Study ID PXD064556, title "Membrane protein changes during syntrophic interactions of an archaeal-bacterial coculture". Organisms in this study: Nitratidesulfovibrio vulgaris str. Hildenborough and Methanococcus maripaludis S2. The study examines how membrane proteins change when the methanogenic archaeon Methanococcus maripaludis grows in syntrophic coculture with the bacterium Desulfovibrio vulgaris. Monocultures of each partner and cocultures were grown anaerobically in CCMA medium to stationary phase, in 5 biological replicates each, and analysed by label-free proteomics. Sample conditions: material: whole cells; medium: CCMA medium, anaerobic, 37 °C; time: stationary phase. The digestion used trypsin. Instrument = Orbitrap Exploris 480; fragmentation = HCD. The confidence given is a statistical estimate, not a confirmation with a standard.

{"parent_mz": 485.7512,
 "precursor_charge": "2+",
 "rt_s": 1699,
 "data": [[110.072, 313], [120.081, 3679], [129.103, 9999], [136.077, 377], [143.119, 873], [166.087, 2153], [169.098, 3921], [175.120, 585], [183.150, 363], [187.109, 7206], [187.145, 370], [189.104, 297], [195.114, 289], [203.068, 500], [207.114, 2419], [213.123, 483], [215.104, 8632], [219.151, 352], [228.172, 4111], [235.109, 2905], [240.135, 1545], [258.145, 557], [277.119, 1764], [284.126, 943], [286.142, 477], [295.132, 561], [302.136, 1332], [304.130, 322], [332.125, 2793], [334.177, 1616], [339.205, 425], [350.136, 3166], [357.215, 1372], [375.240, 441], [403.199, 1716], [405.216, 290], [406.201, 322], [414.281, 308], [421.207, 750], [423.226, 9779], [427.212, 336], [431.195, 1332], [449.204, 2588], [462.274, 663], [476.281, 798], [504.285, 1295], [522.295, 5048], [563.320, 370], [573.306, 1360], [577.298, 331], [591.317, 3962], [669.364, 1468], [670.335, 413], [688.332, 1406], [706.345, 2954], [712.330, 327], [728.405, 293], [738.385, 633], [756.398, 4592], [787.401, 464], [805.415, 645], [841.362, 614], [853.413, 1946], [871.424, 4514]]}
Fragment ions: 166.087 -> y(1)+ +F; 295.132 -> y(2)+ +E; 423.226 -> y(3)+ +K; 522.295 -> y(4)+ +V; 669.364 -> y(5)+ +F; 756.398 -> y(6)+ +S; 871.424 -> y(7)+ +D; 215.104 -> b(2)+ +VD; 302.136 -> b(3)+ +S; 449.204 -> b(4)+ +F; 805.415 -> b(7)+ +VKE; 277.119 -> y(2)-H2O+; 405.216 -> y(3)-H2O+; 406.201 -> y(3)-NH3+; 504.285 -> y(4)-H2O+; 738.385 -> y(6)-H2O+; 853.413 -> y(7)-H2O+; 427.212 -> y(7)-H2O++; 284.126 -> b(3)-H2O+; 431.195 -> b(4)-H2O+; 787.401 -> b(7)-H2O+; 187.109 -> a(2)+; 203.068 -> internal DS; 207.114 -> internal SF-CO; 228.172 -> internal VK; 235.109 -> internal SF; 240.135 -> internal KE-H2O; 258.145 -> internal KE; 332.125 -> internal DSF-H2O; 334.177 -> internal SFV; 339.205 -> internal VKE-H2O; 350.136 -> internal DSF; 357.215 -> internal VKE; 375.240 -> internal FVK; 462.274 -> internal SFVK; 120.081 -> F immonium
Proposed sequence: VDSFVKEF
Certainty: 0.99
Other contenders: -
Formula: C46H67N9O14 | Theoretical neutral mass: 969.4807 Da | Intensity explained: 71% | Bond coverage: 7 of 7 | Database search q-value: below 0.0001